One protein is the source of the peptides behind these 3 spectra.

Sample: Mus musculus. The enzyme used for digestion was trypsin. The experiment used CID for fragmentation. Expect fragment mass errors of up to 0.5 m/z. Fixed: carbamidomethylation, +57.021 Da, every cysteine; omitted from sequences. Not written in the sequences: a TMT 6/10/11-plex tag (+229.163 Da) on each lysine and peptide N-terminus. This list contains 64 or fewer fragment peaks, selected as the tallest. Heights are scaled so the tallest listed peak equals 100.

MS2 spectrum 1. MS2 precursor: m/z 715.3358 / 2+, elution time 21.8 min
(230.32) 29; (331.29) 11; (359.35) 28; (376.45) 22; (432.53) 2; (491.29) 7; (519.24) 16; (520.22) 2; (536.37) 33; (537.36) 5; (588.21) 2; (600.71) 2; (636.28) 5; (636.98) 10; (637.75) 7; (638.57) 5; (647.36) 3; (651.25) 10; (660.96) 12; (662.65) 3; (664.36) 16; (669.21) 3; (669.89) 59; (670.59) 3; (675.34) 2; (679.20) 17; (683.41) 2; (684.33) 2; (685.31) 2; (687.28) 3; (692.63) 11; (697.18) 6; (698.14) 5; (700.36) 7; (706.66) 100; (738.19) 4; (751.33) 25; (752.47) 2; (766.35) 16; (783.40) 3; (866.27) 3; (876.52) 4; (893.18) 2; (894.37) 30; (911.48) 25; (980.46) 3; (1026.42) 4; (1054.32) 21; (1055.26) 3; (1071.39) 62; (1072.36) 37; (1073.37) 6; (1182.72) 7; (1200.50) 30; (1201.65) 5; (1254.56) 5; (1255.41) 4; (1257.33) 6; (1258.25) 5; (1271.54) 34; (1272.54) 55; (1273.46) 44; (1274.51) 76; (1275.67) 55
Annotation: y2 536.37, y3 664.36, y4 751.33, y5 911.48, y6 1071.39, b1 359.35, b2 519.24, b3 679.20, b4 766.35, b5 894.37, b6 1054.32, y3-17 647.36, b5-18 876.52, a1 331.29, a2 491.29, a3 651.25, a5 866.27, a6 1026.42, y1 or y4^2+ 376.45, precursor-18^2+ 706.66, b2 M+1 520.22, y2 M+1 537.36, y4 M+1 752.47, b6 M+1 1055.26, y6 M+1 1072.36
Best candidate: ECCSQCK (confident)

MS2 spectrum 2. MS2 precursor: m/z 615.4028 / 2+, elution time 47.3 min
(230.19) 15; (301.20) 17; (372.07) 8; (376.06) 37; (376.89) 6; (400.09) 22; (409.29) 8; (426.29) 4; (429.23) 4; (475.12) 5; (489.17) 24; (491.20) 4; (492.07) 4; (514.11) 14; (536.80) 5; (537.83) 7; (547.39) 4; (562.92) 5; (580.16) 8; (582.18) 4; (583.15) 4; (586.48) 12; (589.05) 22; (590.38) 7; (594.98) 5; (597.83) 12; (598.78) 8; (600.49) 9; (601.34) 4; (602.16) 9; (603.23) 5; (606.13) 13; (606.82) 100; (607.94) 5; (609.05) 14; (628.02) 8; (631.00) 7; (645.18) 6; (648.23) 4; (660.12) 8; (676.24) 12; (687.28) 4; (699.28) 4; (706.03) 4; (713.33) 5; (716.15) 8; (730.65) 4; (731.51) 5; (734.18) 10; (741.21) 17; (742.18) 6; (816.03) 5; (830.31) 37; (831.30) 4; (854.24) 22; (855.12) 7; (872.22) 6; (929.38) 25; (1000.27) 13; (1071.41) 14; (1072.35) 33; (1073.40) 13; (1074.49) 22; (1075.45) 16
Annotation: y1 376.06, y2 489.17, y3 602.16, y5 830.31, y6 929.38, b1 301.20, b2 400.09, b3 514.11, b4 628.02, b5 741.21, b6 854.24, y4-17 699.28, a2 372.07, precursor-18^2+ 606.13, y1 M+1 376.89, b5 M+1 742.18, y5 M+1 831.30, b6 M+1 855.12
Best candidate: AVNNLLK (confident)

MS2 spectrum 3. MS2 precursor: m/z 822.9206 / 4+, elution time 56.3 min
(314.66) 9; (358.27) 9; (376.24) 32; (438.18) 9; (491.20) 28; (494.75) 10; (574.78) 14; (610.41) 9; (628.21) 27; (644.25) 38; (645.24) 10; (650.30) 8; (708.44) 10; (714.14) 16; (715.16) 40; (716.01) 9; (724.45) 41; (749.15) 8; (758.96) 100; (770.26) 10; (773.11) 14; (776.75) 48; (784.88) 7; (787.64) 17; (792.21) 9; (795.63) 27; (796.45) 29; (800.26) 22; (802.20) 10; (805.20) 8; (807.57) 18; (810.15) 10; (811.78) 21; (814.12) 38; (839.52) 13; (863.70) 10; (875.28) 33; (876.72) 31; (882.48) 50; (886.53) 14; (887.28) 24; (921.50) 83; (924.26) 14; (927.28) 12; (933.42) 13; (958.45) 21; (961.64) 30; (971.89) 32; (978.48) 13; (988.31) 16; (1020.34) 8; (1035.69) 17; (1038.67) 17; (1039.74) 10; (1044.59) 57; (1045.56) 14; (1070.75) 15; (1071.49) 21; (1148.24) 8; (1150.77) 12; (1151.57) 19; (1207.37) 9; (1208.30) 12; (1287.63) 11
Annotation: y1 376.24, y2 491.20, y3 628.21, y3^2+ 314.66, y4 715.16, y5 875.28, y5^2+ 438.18, y6 988.31, y6^2+ 494.75, y7 1148.24, y7^2+ 574.78, y10^2+ 724.45, y13^2+ 887.28, y16^3+ 776.75, y18^3+ 839.52, y19^3+ 882.48, b3 644.25, b9^2+ 758.96, b10^2+ 807.57, b12^2+ 921.50, b13^2+ 978.48, b14^2+ 1035.69, b15^2+ 1071.49, b18^2+ 1287.63, b21^3+ 971.89, y4^2+ or y1-18 358.27, a6 or b20^3+ 933.42, b3 M+1 645.24, y4 M+1 716.01
Best candidate: WLDESTPTKPIDNNACLCSHDK (confident)

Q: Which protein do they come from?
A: Ubiquitin carboxyl-terminal hydrolase 48 (Usp48, Q3V0C5).

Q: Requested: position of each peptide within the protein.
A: WLDESTPTKPIDNNACLCSHDK (496-517), AVNNLLK (576-582), ECCSQCK (689-695).

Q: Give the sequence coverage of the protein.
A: Sequence coverage: 36/1052 residues, 3%.